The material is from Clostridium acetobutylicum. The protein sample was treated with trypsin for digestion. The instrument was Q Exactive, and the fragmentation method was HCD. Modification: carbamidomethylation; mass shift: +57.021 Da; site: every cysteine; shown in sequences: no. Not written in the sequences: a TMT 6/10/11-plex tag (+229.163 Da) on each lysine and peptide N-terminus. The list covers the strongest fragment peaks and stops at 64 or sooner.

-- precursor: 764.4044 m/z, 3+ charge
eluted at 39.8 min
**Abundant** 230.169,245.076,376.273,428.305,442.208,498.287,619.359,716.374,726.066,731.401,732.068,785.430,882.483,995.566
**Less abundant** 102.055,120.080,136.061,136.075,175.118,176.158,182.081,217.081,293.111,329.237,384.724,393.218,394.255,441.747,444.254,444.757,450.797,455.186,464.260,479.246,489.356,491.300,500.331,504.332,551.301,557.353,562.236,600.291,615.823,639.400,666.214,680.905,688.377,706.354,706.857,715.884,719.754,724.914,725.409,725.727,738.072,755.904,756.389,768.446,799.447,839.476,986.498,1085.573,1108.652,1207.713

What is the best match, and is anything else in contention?
#1 VVPNENIIVSNPS[Phospho]NEK (99%)

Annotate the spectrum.
Imm-E: 102.055
intact tag: 230.169
b1: 329.237
y1: 376.273
y5-H3PO4++: 393.218
b2: 428.305
y5++: 442.208
int. PNEN: 455.186
y3: 619.359
b4: 639.400
y4-H3PO4: 688.377
b5: 768.446
y5-H3PO4: 785.430
b6: 882.483
y7-H3PO4: 986.498
b7: 995.566
y8-H3PO4: 1085.573
b8: 1108.652
b9: 1207.713

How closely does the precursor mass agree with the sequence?
Error in ppm: -2.7 (calculated m/z 764.4065).

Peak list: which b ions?
b1, b2, b4, b5, b6, b7, b8 and b9.